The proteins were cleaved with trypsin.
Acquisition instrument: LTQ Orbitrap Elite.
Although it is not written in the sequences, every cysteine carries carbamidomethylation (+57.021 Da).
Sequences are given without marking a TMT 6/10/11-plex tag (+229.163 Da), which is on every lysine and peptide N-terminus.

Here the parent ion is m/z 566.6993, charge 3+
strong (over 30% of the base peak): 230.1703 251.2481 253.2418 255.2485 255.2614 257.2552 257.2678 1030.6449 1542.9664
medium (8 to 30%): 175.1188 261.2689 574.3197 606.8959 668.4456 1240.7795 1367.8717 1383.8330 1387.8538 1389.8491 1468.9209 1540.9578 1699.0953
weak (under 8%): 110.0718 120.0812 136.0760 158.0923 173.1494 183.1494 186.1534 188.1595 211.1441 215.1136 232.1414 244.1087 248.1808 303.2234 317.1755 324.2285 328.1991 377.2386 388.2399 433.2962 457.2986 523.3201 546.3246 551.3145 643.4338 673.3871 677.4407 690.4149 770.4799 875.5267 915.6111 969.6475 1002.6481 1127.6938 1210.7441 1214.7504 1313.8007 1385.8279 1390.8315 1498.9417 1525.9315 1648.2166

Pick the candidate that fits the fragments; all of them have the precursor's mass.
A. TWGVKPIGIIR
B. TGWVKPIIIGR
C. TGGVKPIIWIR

B, peptide TGWVKPIIIGR. Count of matched b and y ions: 8 for A, 11 for B and 3 for C.

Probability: 99%
Assigned peaks: 158.0923 [y_1-NH3+] | 175.1188 [y_1+] | 215.1136 [y_2-NH3+] | 230.1703 [tag ion] | 232.1414 [y_2+] | 303.2234 [a_1+] | 328.1991 [y_3-NH3+] | 388.2399 [b_2+] | 546.3246 [a_3+] | 574.3197 [b_3+] | 668.4456 [y_6+] | 673.3871 [b_4+] | 677.4407 [b_8++] | 1002.6481 [a_5+] | 1030.6449 [b_5+] | 1127.6938 [b_6+] | 1240.7795 [b_7+] | 1367.8717 [y_10+]